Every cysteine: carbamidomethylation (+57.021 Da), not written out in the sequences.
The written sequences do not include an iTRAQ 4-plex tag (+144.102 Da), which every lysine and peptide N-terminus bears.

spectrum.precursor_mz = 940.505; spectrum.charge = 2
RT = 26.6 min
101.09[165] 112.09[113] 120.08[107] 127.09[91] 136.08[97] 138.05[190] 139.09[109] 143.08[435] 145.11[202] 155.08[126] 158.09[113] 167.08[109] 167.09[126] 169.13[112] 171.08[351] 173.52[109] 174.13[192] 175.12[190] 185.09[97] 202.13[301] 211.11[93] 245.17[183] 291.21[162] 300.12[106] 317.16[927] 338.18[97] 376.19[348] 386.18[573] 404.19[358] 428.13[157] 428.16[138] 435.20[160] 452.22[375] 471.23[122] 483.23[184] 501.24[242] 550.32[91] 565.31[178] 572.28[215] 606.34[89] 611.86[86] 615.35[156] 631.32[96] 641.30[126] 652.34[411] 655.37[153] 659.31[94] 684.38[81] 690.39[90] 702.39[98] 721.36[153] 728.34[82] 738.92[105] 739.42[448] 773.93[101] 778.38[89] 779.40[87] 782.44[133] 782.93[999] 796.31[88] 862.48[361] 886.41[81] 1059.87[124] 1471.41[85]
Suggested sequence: GDSPASSKPISINYR
Reliability: firm, 99%
Lower-ranked matches: none
Modified residues: only the fixed ones
Share of listed intensity explained: 55%
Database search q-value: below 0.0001
Species: Homo sapiens
Observed mass: 1878.995 Da
Ion assignments:
101.09[165][none] 112.09[113][imm(R-NH3)] 120.08[107][none] 127.09[91][none] 136.08[97][imm(Y)] 138.05[190][none] 139.09[109][none] 143.08[435][none] 145.11[202][tag ion] 155.08[126][none] 158.09[113][y1-NH3] 167.08[109][internal SP-H2O] 167.09[126][none] 169.13[112][none] 171.08[351][none] 173.52[109][none] 174.13[192][a1] 175.12[190][y1] 185.09[97][internal SP] 202.13[301][b1] 211.11[93][none] 245.17[183][none] 291.21[162][none] 300.12[106][internal DSP] 317.16[927][b2] 338.18[97][y2] 376.19[348][a3] 386.18[573][b3-H2O] 404.19[358][b3] 428.13[157][none] 428.16[138][none] 435.20[160][y3-NH3] 452.22[375][y3] 471.23[122][none] 483.23[184][b4-H2O] 501.24[242][b4] 550.32[91][none] 565.31[178][y4] 572.28[215][b5] 606.34[89][none] 611.86[86][none] 615.35[156][internal PASSK] 631.32[96][a6] 641.30[126][b6-H2O] 652.34[411][y5] 655.37[153][none] 659.31[94][b6] 684.38[81][none] 690.39[90][y11²⁺] 702.39[98][none] 721.36[153][none] 728.34[82][b7-H2O] 738.92[105][y12²⁺] 739.42[448][none] 773.93[101][none] 778.38[89][none] 779.40[87][none] 782.44[133][y13²⁺] 782.93[999][none] 796.31[88][none] 862.48[361][y7] 886.41[81][none] 1059.87[124][none] 1471.41[85][none]

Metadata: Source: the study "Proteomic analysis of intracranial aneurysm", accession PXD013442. Taxonomy: Homo sapiens. Conditions of this sample: material: brain vessel tissue; groups in itraq mix: control and three intracranial aneurysm subgroups (pooled). Protein cleavage by trypsin. These are HCD spectra acquired on LTQ Orbitrap.